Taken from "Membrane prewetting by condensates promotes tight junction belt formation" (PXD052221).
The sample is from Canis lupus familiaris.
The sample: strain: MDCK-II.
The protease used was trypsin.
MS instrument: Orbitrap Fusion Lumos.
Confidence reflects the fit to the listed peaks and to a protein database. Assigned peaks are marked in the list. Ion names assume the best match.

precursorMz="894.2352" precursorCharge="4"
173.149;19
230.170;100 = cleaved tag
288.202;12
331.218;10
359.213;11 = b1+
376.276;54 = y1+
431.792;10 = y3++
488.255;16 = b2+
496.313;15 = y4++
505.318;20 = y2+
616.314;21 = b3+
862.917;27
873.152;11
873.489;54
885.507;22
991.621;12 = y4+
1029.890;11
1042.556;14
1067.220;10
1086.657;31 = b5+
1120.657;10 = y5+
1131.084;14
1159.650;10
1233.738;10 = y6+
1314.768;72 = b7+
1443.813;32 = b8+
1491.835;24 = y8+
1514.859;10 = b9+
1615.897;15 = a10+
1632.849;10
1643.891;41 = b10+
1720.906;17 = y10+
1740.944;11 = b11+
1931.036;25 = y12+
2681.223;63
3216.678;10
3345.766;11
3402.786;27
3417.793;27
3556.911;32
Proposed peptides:
1. (tmt)-EEQLK(tmt)IDEAEPLNDEELEEK(tmt)EK(tmt) (0.99)
Chemical formula: C144[13C]16H261N31[15N]4O55; Mass error: -0.1 ppm; Intensity explained: 59%; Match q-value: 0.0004; Measured neutral mass: 3572.912 Da; Residues whose order the peaks leave open: L4-K5, I6-D7, N13-D14